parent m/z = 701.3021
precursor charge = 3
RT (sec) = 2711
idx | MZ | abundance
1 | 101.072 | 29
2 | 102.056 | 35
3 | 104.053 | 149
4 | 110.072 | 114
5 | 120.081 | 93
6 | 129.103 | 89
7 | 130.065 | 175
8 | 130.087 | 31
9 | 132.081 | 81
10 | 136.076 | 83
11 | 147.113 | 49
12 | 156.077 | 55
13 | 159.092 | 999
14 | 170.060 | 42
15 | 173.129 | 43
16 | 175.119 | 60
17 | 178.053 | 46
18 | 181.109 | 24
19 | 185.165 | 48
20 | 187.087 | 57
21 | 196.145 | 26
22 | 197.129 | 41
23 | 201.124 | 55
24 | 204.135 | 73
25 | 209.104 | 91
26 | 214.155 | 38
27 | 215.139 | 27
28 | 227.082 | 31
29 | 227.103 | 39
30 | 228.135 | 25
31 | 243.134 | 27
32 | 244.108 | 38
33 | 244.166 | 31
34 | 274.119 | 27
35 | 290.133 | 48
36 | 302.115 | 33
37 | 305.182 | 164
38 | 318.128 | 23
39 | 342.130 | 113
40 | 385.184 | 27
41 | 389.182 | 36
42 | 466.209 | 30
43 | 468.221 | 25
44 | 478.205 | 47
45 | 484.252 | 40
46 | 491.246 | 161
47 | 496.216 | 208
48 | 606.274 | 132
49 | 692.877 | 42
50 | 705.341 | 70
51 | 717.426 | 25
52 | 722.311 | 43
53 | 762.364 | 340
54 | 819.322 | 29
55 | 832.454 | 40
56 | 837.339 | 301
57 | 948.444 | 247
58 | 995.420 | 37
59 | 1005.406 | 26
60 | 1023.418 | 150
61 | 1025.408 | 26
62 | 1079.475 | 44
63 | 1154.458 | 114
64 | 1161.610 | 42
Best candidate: HAGTEPEDWMWGVDGETGK
Chance of being right: 99%
Other contenders: none
Bonds covered: 13 of 18
Observed mass: 2100.884 Da
Explained peaks: 159.092: W immonium, 762.364: y8+, 837.339: b8+, 948.444: y9+, 496.216: b5+, 305.182: y3+, 491.246: y5+, 1023.418: b9+, 104.053: M immonium, 606.274: y6+, 1154.458: b10+, 110.072: H immonium, 342.130: int(PED), 209.104: b2+, 129.103: y1-H2O+, 204.135: y2+, 705.341: y7+, 147.113: y1+, 290.133: int(WM-CO), 478.205: b5-H2O+, 1079.475: y10+, 722.311: b7+, 227.103: int(EP), 244.108: int(WG), 995.420: a9+, 102.056: E immonium, 302.115: int(DW), 130.087: y1-NH3+, 466.209: y9-NH3++, 819.322: b8-H2O+, 274.119: int(DW-CO), 1005.406: b9-H2O+, 468.221: a5+, 181.109: a2+, 318.128: int(WM)

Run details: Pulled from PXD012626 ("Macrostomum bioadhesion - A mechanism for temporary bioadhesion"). The sample was sourced from Macrostomum lignano. The sample: strain: DV1; material: tail tissue; extract: deglycosylated. Cleavage enzyme: trypsin. Instrument: Q Exactive; fragmentation: HCD.